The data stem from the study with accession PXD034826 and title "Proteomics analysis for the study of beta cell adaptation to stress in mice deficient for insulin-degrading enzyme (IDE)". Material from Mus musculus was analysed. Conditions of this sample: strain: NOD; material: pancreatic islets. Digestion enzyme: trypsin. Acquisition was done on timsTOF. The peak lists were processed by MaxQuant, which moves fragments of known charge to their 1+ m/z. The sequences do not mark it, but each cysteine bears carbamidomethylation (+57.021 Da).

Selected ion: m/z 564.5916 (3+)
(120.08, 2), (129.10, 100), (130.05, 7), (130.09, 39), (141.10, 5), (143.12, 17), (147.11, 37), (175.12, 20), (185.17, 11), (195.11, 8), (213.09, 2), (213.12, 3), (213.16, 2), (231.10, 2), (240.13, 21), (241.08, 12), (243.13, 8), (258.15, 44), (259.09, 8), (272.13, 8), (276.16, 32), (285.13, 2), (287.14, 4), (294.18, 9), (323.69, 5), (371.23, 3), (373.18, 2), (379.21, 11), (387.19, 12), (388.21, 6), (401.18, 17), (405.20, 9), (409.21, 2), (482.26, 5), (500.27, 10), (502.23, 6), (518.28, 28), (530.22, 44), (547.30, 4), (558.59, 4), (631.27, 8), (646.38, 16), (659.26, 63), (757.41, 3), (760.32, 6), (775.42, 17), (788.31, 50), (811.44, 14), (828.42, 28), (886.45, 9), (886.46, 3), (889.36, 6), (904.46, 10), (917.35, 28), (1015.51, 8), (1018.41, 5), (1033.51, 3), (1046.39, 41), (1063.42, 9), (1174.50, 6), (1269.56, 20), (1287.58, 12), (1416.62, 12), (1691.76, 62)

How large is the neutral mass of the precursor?
1690.753 Da, from (m/z − 1.00728) × 3.

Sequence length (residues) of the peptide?
It has 13 residues.

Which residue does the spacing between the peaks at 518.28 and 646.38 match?
The observed gap, 128.10, agrees with the residue mass of lysine (K), 128.09.

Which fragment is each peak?
129.10 (y1-H2O) | 659.26 (b5) | 1691.76 (parent) | 788.31 (b6) | 258.15 (y2-H2O) | 530.22 (b4) | 1046.39 (b8) | 130.09 (y1-NH3) | 147.11 (y1) | 276.16 (y2) | 518.28 (y4) | 917.35 (b7) | 1269.56 (b10-H2O) | 401.18 (b3) | 775.42 (y6) | 646.38 (y5) | 241.08 (EE-H2O internal) | 1287.58 (b10) | 387.19 (y3-H2O) | 1416.62 (b11) | 379.21 (y6-H2O(2+)) | 904.46 (y7) | 500.27 (y4-H2O) | 886.45 (y7-H2O) | 405.20 (y3) | 272.13 (b2) | 631.27 (a5) | 243.13 (LE internal) | 1015.51 (y8-H2O) | 259.09 (EE internal) | 1174.50 (b9) | 388.21 (y6(2+)) | 502.23 (a4) | 323.69 (y5(2+)) | 558.59 (parent-H2O(3+)) | 371.23 (EKL internal) | 1033.51 (y8) | 757.41 (y6-H2O) | 231.10 (EE-CO internal) | 373.18 (a3)

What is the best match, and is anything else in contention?
RDEEEEEEKLEEK (very high, 99%)

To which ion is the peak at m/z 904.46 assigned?
You are looking at y7 at m/z 904.46, which corresponds to the last 7 residues (EEKLEEK), charge 1+.

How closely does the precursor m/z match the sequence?
The expected m/z is 564.5917, making the error -0.2 ppm.